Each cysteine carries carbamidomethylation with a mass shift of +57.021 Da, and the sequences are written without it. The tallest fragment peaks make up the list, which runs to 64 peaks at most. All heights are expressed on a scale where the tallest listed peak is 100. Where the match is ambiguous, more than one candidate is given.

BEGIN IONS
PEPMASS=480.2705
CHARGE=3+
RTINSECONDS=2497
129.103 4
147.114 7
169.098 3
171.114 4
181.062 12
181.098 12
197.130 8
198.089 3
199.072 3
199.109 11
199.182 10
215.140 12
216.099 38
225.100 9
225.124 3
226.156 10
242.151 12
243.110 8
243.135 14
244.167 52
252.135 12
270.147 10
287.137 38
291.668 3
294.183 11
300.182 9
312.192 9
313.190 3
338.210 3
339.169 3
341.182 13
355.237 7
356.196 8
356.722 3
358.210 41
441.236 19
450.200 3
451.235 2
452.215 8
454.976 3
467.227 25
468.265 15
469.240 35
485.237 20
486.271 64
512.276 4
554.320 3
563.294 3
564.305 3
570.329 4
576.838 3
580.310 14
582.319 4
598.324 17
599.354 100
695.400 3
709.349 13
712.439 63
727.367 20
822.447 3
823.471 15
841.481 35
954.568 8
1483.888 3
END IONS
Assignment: SQAPTLELLQNPK
How sure: 99%
Alternatives: none
Chemical formula: C63H107N17O21 | Species: Homo sapiens
Ions assigned: 147.114 [y1], 244.167 [y2], 358.210 [y3], 486.271 [y4], 599.354 [y5], 300.182 [y5^2], 712.439 [y6], 356.722 [y6^2], 841.481 [y7], 954.568 [y8], 576.838 [y10^2], 216.099 [b2], 287.137 [b3], 485.237 [b5], 598.324 [b6], 727.367 [b7], 129.103 [y1-18], 226.156 [y2-18], 341.182 [y3-17], 469.240 [y4-17], 291.668 [y5-17^2], 823.471 [y7-18], 198.089 [b2-18], 199.072 [b2-17], 467.227 [b5-18], 580.310 [b6-18], 709.349 [b7-18], 822.447 [b8-18], 570.329 [a6], 169.098 [internal-AP], 171.114 [internal-PT-28], 181.098 [internal-PT-18], 197.130 [internal-TL-18], 199.109 [internal-PT], 215.140 [internal-TL], 225.124 [internal-LE-18], 242.151 [internal-LQ], 243.110 [internal-QN], 243.135 [internal-LE], 252.135 [internal-APT-18], 270.147 [internal-APT], 294.183 [internal-PTL-18], 312.192 [internal-PTL], 355.237 [internal-LLQ], 356.196 [internal-LQN], 441.236 [internal-PTLE], 554.320 [internal-PTLEL]

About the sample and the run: Derived from Homo sapiens. Digestion enzyme: trypsin. Fragmentation was carried out by HCD.